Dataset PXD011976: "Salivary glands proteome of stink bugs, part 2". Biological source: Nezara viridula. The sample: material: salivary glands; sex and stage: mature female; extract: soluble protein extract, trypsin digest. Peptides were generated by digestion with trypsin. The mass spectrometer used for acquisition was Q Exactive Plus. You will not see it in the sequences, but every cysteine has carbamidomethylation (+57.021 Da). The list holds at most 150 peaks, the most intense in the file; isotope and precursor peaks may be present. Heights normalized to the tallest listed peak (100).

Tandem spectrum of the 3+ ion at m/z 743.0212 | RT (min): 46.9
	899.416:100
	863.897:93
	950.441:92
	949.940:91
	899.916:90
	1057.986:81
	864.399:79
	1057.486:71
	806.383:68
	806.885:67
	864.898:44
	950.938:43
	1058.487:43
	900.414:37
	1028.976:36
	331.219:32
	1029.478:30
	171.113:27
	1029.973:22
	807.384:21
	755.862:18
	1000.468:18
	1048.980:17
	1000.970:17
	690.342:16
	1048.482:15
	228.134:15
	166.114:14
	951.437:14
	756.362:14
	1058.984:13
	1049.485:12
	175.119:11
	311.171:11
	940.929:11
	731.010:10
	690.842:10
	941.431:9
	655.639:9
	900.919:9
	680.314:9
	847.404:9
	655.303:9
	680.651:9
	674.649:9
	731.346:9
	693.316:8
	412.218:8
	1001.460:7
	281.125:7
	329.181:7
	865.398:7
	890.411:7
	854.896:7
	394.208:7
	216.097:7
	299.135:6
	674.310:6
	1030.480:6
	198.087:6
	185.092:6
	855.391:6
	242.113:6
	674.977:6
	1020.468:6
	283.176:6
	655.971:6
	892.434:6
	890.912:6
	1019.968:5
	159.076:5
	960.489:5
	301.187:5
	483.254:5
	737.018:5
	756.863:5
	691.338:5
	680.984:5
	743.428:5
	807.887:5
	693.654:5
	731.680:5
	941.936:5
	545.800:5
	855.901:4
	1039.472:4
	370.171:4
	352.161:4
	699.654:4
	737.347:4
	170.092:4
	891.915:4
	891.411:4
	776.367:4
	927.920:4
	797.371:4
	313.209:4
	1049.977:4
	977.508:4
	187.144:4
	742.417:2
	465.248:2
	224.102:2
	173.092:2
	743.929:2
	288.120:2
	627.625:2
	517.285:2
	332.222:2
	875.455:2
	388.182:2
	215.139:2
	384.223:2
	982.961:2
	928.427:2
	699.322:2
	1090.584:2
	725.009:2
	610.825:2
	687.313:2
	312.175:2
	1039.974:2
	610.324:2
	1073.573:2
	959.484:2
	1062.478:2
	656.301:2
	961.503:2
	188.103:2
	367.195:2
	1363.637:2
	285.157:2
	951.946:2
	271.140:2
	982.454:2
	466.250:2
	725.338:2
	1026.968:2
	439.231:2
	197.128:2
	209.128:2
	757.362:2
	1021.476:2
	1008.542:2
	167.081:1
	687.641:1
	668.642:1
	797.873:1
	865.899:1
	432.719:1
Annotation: y1 = 175.12; y2 = 331.22; y2++ = 166.11; y4 = 517.29; y7++ = 432.72; y8 = 977.51; y9++ = 545.80; y10++ = 610.32; y11++ = 690.34; y12++ = 755.86; y13++ = 806.38; y14++ = 863.90; y15++ = 899.42; y16++ = 949.94; y17++ = 1000.47; y18++ = 1028.98; y19++ = 1057.49; b2 = 171.11; b3 = 228.13; b4 = 329.18; b19++ = 1026.97; y2-H2O = 313.21; y6-NH3 = 776.37; y7-NH3 = 847.40; y8-NH3 = 960.49; y9-NH3 = 1073.57; y13-H2O++ = 797.37; y14-H2O++ = 854.90; y15-H2O++ = 890.41; y16-H2O++ = 940.93; y18-H2O++ = 1019.97; y19-H2O++ = 1048.48; b4-H2O = 311.17; b5-H2O = 412.22; b6-H2O = 483.25; a4 = 301.19; precursor-H2O+++ = 737.02; internal GT = 159.08; internal TA = 173.09; internal GGT-H2O = 198.09; internal GGT = 216.10; internal TAD = 288.12; b4-H2O isotope = 312.18; y2 isotope = 332.22; y10++ isotope = 610.83; y11++ isotope = 690.84; y11++ 2nd isotope = 691.34; precursor-H2O+++ isotope = 737.35; y12++ isotope = 756.36; y12++ 2nd isotope = 756.86; y12++ 3rd isotope = 757.36; y13-H2O++ isotope = 797.87; y13++ isotope = 806.89; y13++ 2nd isotope = 807.38; y13++ 3rd isotope = 807.89; y14-H2O++ isotope = 855.39; y14++ isotope = 864.40; y14++ 2nd isotope = 864.90; y14++ 3rd isotope = 865.40; y15-H2O++ isotope = 890.91; y15-H2O++ 2nd isotope = 891.41; y15-H2O++ 3rd isotope = 891.92; y15++ isotope = 899.92; y15++ 2nd isotope = 900.41; y15++ 3rd isotope = 900.92; y16-H2O++ isotope = 941.43; y16-H2O++ 2nd isotope = 941.94; y16++ isotope = 950.44; y16++ 2nd isotope = 950.94; y16++ 3rd isotope = 951.44; y17++ isotope = 1000.97; y18-H2O++ isotope = 1020.47; y18++ isotope = 1029.48; y18++ 2nd isotope = 1029.97; y18++ 3rd isotope = 1030.48; y19-H2O++ isotope = 1048.98; y19-H2O++ 2nd isotope = 1049.49; y19++ isotope = 1057.99; y19++ 2nd isotope = 1058.49; y19++ 3rd isotope = 1058.98
Suggested sequence: LGGTTADTMCEILAFEADRR
Confidence: 0.99
Other contenders: -
Modified residues: only the fixed ones
Elemental formula: C92H151N27O33S2
Monoisotopic mass: 2226.0409 Da
Mass error: +0.4 ppm
Matched intensity: 86%
Bonds covered: 16 of 19
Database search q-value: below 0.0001
Protein match: V-type proton ATPase subunit (NEZAVI_LOCUS6693, A0A9P0MN21)
Position in protein: 197-216
Precursor neutral mass: 2226.042 Da